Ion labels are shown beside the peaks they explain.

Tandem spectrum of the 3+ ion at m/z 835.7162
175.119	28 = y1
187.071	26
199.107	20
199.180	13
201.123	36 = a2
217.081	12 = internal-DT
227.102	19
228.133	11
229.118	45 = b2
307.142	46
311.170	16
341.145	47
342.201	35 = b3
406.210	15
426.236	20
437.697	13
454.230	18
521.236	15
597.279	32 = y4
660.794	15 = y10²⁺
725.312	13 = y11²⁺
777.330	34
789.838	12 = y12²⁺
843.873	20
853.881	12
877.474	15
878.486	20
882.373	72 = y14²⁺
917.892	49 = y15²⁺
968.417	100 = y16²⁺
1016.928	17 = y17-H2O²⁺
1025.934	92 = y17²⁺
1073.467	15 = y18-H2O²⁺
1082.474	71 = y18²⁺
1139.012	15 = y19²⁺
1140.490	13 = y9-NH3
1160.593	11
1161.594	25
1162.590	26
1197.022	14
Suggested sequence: LDILDTAGQEEYSAMRDQYMR (99%)
Mods: none; Calculated mass: 2504.1312 Da; Precursor mass error: -1.8 ppm; Intensity explained: 60%; Residues whose order the peaks leave open: L1-D2, G8-Q9, Y12-D17, Q18-M20

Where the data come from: Biological source: Homo sapiens. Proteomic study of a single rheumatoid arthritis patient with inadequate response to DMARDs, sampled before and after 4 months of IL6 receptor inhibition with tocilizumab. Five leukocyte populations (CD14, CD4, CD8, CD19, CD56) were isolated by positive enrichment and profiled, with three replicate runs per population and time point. Sample details: clinical group: rheumatoid arthritis; material: CD4+ T cells; treatment: tocilizumab; time: 4 months; method: LC-MS/MS Q Exactive. Ion dissociation was performed by HCD.